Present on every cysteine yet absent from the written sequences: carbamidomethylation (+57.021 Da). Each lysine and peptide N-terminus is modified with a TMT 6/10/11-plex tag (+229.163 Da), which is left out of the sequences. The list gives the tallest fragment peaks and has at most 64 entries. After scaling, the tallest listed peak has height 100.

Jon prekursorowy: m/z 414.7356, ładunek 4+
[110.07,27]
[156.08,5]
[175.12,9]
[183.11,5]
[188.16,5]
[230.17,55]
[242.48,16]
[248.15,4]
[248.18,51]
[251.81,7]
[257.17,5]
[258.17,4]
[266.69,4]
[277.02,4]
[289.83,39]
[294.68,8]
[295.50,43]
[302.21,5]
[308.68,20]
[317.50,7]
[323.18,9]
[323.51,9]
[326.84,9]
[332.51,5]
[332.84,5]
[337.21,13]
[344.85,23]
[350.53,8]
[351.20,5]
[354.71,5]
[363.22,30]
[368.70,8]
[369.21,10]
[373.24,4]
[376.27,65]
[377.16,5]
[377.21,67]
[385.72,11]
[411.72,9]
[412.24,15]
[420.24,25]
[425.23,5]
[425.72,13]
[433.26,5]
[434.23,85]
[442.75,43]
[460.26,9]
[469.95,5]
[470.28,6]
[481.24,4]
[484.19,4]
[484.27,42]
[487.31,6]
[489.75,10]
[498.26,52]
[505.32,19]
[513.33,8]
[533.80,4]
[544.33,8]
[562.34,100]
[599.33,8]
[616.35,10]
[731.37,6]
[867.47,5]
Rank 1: RTEHNQVGEK (0.99)
Mods: only the fixed ones; Calculated monoisotopic mass: 1654.9157 Da; Precursor error: -1.4 ppm; Explained intensity: 55%; Bond coverage: 7 of 9; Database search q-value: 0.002; Protein: Isoform Gamma of Lamina-associated polypeptide 2, isoforms beta/delta/epsilon/gamma (Tmpo, Q61029-4); Protein positions: 215-224; Species: Mus musculus; Measured neutral mass: 1654.913 Da; Order not fixed by the main ion series: R1-E3
Peaks accounted for: 110.07 is imm H; 230.17 is intact tag; 251.81 is b4+++; 289.83 is b5+++; 308.68 is b3++; 332.51 is b6+++; 332.84 is b6+++ 13C; 368.70 is b4-NH3++; 376.27 is y1+; 377.21 is b4++; 425.23 is b5-H2O++; 425.72 is b5-NH3++; 434.23 is b5++; 487.31 is y2-H2O+; 489.75 is b6-NH3++; 498.26 is b6++; 505.32 is y2+; 544.33 is y3-H2O+; 562.34 is y3+; 599.33 is b3-NH3+; 616.35 is b3+; 867.47 is b5+

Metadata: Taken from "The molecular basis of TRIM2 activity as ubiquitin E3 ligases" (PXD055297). The study covers Homo sapiens and Mus musculus. The sample: method: TMT isobaric labelling, high pH reversed-phase fractionation, nanoLC-MS/MS DDA; fraction: fraction 7. Digestion protease: trypsin. Fragmentation = HCD.